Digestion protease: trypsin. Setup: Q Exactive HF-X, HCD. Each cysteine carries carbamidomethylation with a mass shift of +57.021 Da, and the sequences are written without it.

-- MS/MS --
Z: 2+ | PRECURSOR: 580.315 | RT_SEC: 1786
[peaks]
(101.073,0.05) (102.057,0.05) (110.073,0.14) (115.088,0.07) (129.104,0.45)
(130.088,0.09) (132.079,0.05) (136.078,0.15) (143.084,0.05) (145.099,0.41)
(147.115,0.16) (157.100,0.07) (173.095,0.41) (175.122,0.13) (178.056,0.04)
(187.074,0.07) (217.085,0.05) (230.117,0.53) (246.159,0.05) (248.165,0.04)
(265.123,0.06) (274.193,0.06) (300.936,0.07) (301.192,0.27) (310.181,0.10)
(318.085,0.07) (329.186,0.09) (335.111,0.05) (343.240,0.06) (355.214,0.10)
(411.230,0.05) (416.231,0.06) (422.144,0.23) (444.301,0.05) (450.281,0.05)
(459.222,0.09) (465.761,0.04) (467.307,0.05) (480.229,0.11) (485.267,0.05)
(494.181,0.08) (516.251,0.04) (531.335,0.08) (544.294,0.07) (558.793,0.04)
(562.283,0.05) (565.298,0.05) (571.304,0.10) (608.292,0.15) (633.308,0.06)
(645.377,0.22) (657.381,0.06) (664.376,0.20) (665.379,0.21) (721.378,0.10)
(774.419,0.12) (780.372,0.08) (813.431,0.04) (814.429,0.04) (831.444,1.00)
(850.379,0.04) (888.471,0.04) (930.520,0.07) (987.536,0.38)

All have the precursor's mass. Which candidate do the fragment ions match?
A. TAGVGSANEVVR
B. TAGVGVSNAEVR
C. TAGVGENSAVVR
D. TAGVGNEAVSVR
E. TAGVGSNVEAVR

The answer is C, TAGVGENSAVVR. Matched b and y fragment ions: 9 for A, 10 for B, 12 for C, 10 for D and 9 for E.

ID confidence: firm
Fragment annotation:
| m/z | ion |
|---|---|
| 102.057 | immonium E |
| 129.104 | internal-GV-28 |
| 145.099 | a2 |
| 157.100 | internal-GV |
| 173.095 | b2 |
| 175.122 | y1 |
| 187.074 | internal-GE |
| 230.117 | b3 |
| 274.193 | y2 |
| 301.192 | a4 |
| 329.186 | b4 |
| 416.231 | y8^2+ |
| 444.301 | y4 |
| 465.761 | y9^2+ |
| 485.267 | y10-18^2+ |
| 531.335 | y5 |
| 571.304 | parent-18^2+ |
| 645.377 | y6 |
| 774.419 | y7 |
| 813.431 | y8-18 |
| 814.429 | y8-18 iso1 |
| 831.444 | y8 |
| 930.520 | y9 |
| 987.536 | y10 |